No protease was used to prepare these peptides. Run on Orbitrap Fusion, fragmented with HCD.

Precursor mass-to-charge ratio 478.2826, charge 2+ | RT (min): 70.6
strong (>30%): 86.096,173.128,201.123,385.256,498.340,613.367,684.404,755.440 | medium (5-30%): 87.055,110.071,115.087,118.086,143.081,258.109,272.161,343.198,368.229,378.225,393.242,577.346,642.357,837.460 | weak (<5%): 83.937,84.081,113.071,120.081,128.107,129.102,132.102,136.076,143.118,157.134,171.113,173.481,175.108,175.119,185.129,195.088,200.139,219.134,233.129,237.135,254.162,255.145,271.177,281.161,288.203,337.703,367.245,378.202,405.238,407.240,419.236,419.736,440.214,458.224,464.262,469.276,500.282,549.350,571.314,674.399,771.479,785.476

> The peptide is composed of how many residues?
A total of 9 residues.

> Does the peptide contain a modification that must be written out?
None.

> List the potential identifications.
{"SLAADIPRL": 0.99}

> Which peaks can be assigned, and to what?
86.096 immonium L/I; 115.087 AA-CO internal; 132.102 y1; 143.081 AA internal; 157.134 LA-CO internal; 173.128 a2; 185.129 LA internal; 201.123 b2; 254.162 PR internal; 258.109 AAD internal; 271.177 y2-NH3; 272.161 b3; 288.203 y2; 343.198 b4; 367.245 y3-H2O; 368.229 y3-NH3; 378.225 y7²⁺; 385.256 y3; 440.214 b5-H2O; 458.224 b5; 469.276 parent-H2O²⁺; 498.340 y4; 571.314 b6; 613.367 y5; 684.404 y6; 755.440 y7

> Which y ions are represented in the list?
y1, y2, y3, y4, y5, y6 and y7.

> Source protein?
Citramalyl-CoA lyase, mitochondrial (CLYBL, Q8N0X4), residues 24 to 32.

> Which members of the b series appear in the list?
b2, b3, b4, b5 and b6.